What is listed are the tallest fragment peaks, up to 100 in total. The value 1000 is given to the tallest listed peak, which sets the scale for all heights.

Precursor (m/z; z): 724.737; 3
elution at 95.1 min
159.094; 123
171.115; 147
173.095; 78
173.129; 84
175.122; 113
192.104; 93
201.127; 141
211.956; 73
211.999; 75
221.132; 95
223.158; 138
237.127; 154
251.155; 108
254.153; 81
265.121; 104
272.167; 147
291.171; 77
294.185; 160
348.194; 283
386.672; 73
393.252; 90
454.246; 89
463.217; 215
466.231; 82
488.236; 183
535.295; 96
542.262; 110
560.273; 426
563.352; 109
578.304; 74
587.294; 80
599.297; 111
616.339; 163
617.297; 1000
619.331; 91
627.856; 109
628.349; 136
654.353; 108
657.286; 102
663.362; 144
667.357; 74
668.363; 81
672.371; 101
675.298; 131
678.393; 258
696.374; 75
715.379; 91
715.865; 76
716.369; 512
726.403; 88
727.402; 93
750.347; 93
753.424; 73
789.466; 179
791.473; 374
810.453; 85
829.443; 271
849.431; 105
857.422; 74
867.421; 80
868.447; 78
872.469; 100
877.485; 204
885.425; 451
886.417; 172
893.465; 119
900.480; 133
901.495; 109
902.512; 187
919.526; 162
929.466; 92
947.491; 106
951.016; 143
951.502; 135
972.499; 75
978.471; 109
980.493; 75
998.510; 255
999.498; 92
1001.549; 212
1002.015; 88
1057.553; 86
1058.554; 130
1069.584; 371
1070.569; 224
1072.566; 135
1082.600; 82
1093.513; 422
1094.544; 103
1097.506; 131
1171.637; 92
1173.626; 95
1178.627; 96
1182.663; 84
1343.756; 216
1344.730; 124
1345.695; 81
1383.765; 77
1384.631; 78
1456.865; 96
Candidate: GLTFTLRPGEVTALVGPN(+0.98)GSGK (99%)
Modified residues: deamidation on N18
Monoisotopic mass: 2171.1586 Da
Share of listed intensity explained: 35%
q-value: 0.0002
Residues the ladder does not order: G1-L2, T5-R7, P8-E10, S20-K22
Fragment ions: 171.115 [b2] | 254.153 [b3-H2O] | 272.167 [b3] | 291.171 [y3] | 348.194 [y4] | 463.217 [y5] | 542.262 [y6-H2O] | 560.273 [y6] | 617.297 [y7] | 627.856 [b12-H2O 2+] | 628.349 [b12-NH3 2+] | 663.362 [b13-H2O 2+] | 672.371 [b13 2+] | 716.369 [y8] | 789.466 [b7] | 829.443 [y9] | 877.485 [y18 2+] | 900.480 [y10] | 951.016 [y19 2+] | 1001.549 [y20 2+] | 1072.566 [b10] | 1082.600 [y12-H2O] | 1171.637 [b11] | 1343.756 [b13]

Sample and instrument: Sample origin: Homo sapiens. The sample: strain: HK-2; material: cells. Cleavage enzyme: trypsin. The peptide ions were fragmented by HCD; the mass spectrometer was Q Exactive.